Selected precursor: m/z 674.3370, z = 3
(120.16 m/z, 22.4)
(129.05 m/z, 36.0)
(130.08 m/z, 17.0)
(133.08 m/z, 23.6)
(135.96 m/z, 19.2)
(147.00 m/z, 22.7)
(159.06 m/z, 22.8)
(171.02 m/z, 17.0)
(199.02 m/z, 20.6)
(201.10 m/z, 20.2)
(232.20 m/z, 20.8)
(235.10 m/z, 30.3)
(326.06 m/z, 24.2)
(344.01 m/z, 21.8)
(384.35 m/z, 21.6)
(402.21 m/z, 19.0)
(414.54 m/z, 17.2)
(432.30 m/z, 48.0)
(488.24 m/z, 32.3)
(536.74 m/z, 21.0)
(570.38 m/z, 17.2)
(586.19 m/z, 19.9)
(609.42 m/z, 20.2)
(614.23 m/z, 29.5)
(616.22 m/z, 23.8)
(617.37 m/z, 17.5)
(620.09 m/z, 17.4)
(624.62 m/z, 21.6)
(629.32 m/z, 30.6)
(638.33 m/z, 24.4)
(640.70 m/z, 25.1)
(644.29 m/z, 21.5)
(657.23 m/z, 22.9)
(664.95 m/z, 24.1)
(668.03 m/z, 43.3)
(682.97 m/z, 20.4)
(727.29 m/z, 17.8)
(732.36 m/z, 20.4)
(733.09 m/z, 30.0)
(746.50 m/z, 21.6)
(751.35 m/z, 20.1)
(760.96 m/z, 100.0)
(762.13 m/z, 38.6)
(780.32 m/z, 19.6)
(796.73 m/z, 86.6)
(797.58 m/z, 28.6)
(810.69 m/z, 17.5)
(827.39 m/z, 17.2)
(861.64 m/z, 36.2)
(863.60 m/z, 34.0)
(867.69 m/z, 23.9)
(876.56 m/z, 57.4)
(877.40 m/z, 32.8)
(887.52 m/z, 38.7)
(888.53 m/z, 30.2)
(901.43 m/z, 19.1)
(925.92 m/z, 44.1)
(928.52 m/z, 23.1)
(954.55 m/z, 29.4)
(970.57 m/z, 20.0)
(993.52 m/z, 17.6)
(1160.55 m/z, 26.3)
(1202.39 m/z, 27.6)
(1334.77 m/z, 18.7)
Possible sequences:
  LGVC(+57.02)AGESSSWGSVRPLMK - very strong, 99%
Modifications: carbamidomethylation on C4
Monoisotopic mass: 2019.9870 Da
Precursor error: +1.1 ppm
Bonds covered: 13 of 18
Protein match: Polyisoprenoid diphosphate/phosphate phosphohydrolase PLPP6 (PLPP6, Q8IY26)
Protein positions: 117-135
Precursor neutral mass: 2019.989 Da
Order not shown by the fragments: S10-W11, G12-V14, P16-M18
Marked peaks: 129.05 y1-H2O; 147.00 y1; 159.06 Imm-W; 171.02 b2; 402.21 a4; 488.24 y4; 624.62 y11(2+); 644.29 y5; 668.03 y12(2+); 732.36 y13(2+); 760.96 y14(2+); 796.73 y15(2+); 863.60 b17-H2O(2+); 876.56 y16(2+); 887.52 y8; 925.92 y17(2+); 954.55 y18(2+); 1160.55 y10; 1334.77 y12

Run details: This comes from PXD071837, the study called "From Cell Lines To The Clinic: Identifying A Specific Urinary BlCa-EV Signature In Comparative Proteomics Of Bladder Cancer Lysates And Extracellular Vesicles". The sample was prepared from Homo sapiens. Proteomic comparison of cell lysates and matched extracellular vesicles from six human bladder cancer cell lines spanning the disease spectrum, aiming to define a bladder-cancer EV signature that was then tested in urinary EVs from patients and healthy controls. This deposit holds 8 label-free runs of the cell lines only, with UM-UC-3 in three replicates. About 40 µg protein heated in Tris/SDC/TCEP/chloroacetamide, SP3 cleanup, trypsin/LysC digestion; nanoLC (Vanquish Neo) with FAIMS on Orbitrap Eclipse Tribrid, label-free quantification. The digestion used trypsin. The peptide ions were fragmented by HCD; the mass spectrometer was Orbitrap Eclipse. Low-resolution MS/MS; allow 0.5 m/z on fragment masses.